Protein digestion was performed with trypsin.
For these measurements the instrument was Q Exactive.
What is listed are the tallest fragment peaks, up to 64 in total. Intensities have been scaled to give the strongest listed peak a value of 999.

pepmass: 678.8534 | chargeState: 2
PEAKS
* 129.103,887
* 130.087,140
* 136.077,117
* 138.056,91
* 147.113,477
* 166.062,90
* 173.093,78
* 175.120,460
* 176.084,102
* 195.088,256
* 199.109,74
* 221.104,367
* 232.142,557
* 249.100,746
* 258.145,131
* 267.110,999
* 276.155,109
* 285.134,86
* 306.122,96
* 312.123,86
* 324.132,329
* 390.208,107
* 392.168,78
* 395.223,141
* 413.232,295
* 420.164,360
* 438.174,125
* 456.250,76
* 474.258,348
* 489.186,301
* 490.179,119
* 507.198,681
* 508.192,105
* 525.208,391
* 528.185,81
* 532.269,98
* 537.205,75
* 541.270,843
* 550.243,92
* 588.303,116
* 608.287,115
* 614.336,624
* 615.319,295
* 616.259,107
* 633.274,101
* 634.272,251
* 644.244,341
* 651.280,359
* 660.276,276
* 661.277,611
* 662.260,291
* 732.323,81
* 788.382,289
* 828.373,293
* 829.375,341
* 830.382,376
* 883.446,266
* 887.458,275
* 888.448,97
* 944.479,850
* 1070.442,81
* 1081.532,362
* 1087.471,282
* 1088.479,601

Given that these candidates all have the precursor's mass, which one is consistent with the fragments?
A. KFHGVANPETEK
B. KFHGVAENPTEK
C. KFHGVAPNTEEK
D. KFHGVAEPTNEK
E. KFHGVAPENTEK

B
For the b and y ions, the match counts are 8 for A, 11 for B, 8 for C, 9 for D and 8 for E.

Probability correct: 99%
Matched peaks: 147.113 is y1+, 276.155 is y2+, 474.258 is y4+, 588.303 is y5+, 788.382 is y7+, 887.458 is y8+, 944.479 is y9+, 413.232 is b3+, 883.446 is b8+, 1081.532 is b10+, 541.270 is b10++, 129.103 is y1-H2O+, 130.087 is y1-NH3+, 258.145 is y2-H2O+, 456.250 is y4-H2O+, 395.223 is b3-H2O+, 532.269 is b10-H2O++